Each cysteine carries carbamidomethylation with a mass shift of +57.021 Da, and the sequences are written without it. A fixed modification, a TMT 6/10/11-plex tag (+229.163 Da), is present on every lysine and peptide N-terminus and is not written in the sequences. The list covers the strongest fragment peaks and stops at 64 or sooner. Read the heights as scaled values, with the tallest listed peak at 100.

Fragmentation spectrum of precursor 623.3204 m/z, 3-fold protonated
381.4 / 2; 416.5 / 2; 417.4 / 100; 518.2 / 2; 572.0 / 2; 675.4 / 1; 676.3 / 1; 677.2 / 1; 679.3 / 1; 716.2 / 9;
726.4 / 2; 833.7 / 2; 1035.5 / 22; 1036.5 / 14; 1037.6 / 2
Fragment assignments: 726.4: y5, 1035.5: y8, 833.7: b3, 417.4: b3^2+, 572.0: b6^2+, 1036.5: y8 iso1
Proposed sequence: KMDPPDEVCYR
Confidence in the match: about even
Could also be: none

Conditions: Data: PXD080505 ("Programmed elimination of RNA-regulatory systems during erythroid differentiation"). The study covers Homo sapiens and Mus musculus. The sample: material: sorted blood reticulocytes; method: TMT multiplexed, SPS-MS3 with FAIMS; fraction: BPRP fraction 03. Proteins were subjected to digestion with trypsin. Precursors were fragmented using CID. Fragment m/z values are accurate only to about 0.5.